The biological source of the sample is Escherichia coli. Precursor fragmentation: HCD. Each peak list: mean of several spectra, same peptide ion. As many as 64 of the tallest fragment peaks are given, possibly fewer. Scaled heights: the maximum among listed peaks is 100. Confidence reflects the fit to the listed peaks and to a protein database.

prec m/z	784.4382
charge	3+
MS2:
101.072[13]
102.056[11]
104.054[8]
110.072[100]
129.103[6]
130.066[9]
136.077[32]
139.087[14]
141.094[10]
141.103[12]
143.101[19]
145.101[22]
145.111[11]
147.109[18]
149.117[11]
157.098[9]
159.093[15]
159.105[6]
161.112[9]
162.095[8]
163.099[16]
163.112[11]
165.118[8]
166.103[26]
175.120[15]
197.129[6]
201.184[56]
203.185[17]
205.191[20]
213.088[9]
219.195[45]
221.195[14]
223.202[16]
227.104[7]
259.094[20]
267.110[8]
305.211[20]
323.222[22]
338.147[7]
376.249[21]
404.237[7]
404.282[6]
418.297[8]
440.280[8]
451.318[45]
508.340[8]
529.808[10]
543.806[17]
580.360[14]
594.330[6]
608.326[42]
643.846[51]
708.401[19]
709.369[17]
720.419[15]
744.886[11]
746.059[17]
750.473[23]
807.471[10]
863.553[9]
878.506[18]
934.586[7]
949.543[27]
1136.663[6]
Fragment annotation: 101.07: imm(Q) | 102.06: imm(E) | 104.05: imm(M) | 110.07: imm(H) | 267.11: int. HE | 305.21: tag ion | 338.15: int. AHE | 376.25: b1 | 451.32: y1 | 543.81: b8^2 | 608.33: b9^2 | 643.85: b10^2 | 708.40: b4 | 709.37: b11^2 | 744.89: b12^2 | 750.47: y4 | 807.47: b5 | 863.55: y5 | 878.51: b6 | 934.59: y6 | 949.54: b7 | 1136.66: y8
Top candidate: [+304.2054]-AFGQVAAHEAMALGIEK[+304.2054] (0.99)
Calculated monoisotopic mass: 2350.2929 Da | Bond coverage: 12 of 16 | Protein: Hydroxycarboxylate dehydrogenase B (hcxB, P30178) | Location: 88-104 | Residues whose order the peaks leave open: F2-Q4, G14-E16